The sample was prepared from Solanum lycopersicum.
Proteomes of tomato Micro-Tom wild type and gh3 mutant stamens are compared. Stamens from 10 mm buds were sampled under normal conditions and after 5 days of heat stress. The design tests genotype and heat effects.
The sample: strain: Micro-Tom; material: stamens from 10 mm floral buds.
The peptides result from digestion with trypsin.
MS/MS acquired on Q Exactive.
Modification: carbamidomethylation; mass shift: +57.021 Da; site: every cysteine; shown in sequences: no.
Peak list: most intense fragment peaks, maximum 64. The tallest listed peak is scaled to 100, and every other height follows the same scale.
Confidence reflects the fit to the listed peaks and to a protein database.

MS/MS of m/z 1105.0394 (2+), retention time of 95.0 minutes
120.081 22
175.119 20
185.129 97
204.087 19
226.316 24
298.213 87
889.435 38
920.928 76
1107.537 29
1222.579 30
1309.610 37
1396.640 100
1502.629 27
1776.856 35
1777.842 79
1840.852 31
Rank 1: AIIAPSM(+15.99)LSSDFANLASEAER
Confidence: fairly high
Close rivals: -
Theoretical neutral mass: 2208.0732 Da
Precursor mass error: -4.1 ppm
Intensity explained: 80%
Source protein: Ribulose-phosphate 3-epimerase (LOC101262009, A0A3Q7GCG9)
Position in protein: 4-24
Measured neutral mass: 2208.064 Da
Ion assignments:
- 120.081: immonium F
- 175.119: y1
- 185.129: b2
- 298.213: b3
- 889.435: y8
- 920.928: y17++
- 1107.537: y10
- 1222.579: y11
- 1309.610: y12
- 1396.640: y13
- 1776.856: y17-CH4SO
- 1840.852: y17